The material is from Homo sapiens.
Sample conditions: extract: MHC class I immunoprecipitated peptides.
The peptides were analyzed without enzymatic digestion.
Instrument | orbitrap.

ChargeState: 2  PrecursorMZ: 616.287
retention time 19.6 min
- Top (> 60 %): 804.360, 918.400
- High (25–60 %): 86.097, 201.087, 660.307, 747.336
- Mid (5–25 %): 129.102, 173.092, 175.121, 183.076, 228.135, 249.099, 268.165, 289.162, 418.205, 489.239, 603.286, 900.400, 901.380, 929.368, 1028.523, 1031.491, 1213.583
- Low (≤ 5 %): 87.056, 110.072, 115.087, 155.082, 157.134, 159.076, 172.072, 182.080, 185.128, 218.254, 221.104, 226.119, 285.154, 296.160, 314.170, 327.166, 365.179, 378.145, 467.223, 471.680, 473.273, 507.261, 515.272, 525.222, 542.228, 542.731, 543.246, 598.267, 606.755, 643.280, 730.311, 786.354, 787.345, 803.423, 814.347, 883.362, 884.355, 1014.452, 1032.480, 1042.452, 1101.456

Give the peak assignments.
175.121 y1 +R
289.162 y2 +N
418.205 y3 +E
489.239 y4 +A
603.286 y5 +N
660.307 y6 +G
747.336 y7 +S
804.360 y8 +G
918.400 y9 +N
1031.491 y10 +I
201.087 b2 +EA
314.170 b3 +I
643.280 y6-NH3
730.311 y7-NH3
786.354 y8-H2O
787.345 y8-NH3
900.400 y9-H2O
901.380 y9-NH3
1014.452 y10-NH3
543.246 y11-NH3(2+)
183.076 b2-H2O
296.160 b3-H2O
467.223 b5-H2O
173.092 a2
157.134 int. AI-CO
172.072 int. NG
185.128 int. AI
228.135 int. IN
285.154 int. ING
86.097 imm L/I
87.056 imm N

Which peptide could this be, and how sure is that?
EAINGSGNAENR (prob. 99%)

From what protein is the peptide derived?
Membrane-associated guanylate kinase, WW and PDZ domain-containing protein 3 (MAGI3, Q5TCQ9), residues 246 to 257.

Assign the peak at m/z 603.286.
Peak m/z 603.286 -> y5: the last 5 residues (NAENR), charge 1+.